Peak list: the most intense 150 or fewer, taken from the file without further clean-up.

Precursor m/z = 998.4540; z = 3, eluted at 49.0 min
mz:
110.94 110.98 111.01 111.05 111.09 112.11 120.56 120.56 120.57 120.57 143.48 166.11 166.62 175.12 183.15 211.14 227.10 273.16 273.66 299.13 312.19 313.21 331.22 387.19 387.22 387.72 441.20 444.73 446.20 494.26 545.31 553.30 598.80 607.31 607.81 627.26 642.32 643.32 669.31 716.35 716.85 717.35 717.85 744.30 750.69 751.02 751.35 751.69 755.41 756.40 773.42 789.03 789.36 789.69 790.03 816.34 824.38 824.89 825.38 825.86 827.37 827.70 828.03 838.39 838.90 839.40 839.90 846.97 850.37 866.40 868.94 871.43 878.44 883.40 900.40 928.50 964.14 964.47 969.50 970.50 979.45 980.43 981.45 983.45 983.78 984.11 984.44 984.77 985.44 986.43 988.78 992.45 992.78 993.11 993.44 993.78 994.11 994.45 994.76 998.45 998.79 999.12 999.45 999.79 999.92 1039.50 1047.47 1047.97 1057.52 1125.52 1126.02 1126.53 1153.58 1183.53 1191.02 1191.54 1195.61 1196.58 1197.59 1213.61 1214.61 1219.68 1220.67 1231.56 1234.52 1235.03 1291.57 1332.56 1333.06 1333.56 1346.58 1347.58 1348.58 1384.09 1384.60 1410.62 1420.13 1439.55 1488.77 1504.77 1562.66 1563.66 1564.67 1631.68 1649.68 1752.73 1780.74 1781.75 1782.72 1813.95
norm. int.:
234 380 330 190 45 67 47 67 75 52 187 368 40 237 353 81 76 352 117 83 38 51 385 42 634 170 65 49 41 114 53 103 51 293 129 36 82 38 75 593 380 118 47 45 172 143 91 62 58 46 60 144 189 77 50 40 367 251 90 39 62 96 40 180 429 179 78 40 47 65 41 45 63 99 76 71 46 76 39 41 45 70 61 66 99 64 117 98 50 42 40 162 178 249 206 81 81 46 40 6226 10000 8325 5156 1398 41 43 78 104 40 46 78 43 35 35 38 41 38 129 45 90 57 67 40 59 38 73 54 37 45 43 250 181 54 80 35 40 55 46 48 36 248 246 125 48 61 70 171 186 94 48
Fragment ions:
998.79	prec³⁺ M+1
999.12	prec³⁺ M+2
998.45	prec³⁺
999.45	prec³⁺ M+3
387.22	y6²⁺
716.35	y12²⁺
331.22	y2
716.85	y12²⁺ M+1
166.11	y2²⁺
824.38	y14²⁺
183.15	a2
273.16	y4²⁺
607.31	y10²⁺
824.89	y14²⁺ M+1
1346.58	b12
993.11	prec-H2O³⁺ M+2
1562.66	b14
1563.66	b14 M+1
175.12	y1
993.44	prec-H2O³⁺ M+3
1781.75	b16 M+1
1347.58	b12 M+1
992.78	prec-H2O³⁺ M+1
1780.74	b16
387.72	y6²⁺ M+1
992.45	prec-H2O³⁺
1196.58	y10-NH3
607.81	y10²⁺ M+1
1564.67	b14 M+2
717.35	y12²⁺ M+2
273.66	y4²⁺ M+1
494.26	y8²⁺
1047.97	y18²⁺ M+1
1213.61	y10
211.14	b2
1047.47	y18²⁺
1126.02	y19²⁺ M+1
227.10	int(PE)
900.40	b8
669.31	int(PEVDLD)
980.43	b9-NH3
1752.73	a16
441.20	int(PEVD)
1649.68	b15
773.42	y6
1231.56	b11
755.41	y6-H2O
1214.61	y10 M+1
1348.58	b12 M+2
545.31	y4
598.80	y10-NH3²⁺
313.21	y2-H2O
444.73	y7²⁺
1631.68	b15-H2O
717.85	y12²⁺ M+3
756.40	y6-NH3
1125.52	y19²⁺
871.43	y7-NH3
1197.59	y10-NH3 M+1
979.45	b9-H2O
744.30	b7
1126.53	y19²⁺ M+2
970.50	y8-NH3
166.62	y2²⁺ M+1
816.34	b15-H2O²⁺
312.19	b3
1195.61	y10-H2O
Top hit: (+26.02)-ALTSDDDRPYADTDSMPEVDLDVDRR
Certainty: leaning, 75%
Not ruled out: something unlisted (doubtful, 25%)
Neutral mass: 2992.340 Da

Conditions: Species of origin: Caenorhabditis elegans. Sample details: treatment: BS3 cross-linking; dose: 0.5 mM BS3; extract: in-gel trypsin digest of cross-linked bands. The proteins were cleaved with trypsin. These spectra were measured on Orbitrap Ascend.